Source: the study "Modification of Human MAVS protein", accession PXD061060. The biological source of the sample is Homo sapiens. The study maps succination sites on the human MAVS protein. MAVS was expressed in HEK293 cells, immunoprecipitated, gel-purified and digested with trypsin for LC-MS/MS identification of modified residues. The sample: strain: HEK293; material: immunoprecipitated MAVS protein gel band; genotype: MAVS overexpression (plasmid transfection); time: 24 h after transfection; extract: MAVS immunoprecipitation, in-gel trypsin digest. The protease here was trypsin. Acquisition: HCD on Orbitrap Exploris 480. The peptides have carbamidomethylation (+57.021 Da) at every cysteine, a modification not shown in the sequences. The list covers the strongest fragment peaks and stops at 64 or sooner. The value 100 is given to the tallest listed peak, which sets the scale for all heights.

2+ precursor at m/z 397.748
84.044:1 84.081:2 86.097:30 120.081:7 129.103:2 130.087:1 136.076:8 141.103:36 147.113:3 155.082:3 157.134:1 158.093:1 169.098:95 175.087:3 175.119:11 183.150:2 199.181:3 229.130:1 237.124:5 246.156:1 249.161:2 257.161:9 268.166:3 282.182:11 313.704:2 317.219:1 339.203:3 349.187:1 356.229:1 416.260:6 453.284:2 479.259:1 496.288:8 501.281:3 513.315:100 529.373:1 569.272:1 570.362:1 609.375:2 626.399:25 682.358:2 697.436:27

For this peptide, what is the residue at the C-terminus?
Arginine (R).

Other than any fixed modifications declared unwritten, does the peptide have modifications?
No.

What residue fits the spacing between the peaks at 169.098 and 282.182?
Peak-to-peak difference 113.084; matches leucine or isoleucine (L/I), residue mass 113.084.

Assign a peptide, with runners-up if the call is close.
PALPGLAR
Match probability: 99%
Alternative assignments: none

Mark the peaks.
513.315: y5
169.098: b2
141.103: a2
86.097: imm L/I
697.436: y7
626.399: y6
175.119: y1
282.182: b3
257.161: y5++
496.288: y5-NH3
416.260: y4
339.203: int ALPG
268.166: int LPG
155.082: int PG
609.375: y6-NH3
313.704: y6++
158.093: y1-NH3
229.130: y2-NH3
246.156: y2

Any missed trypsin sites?
No, none.

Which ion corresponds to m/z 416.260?
The peak at m/z 416.260 is the ion y4, which here means the last 4 residues (GLAR), charge 1+.

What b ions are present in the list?
b2 and b3.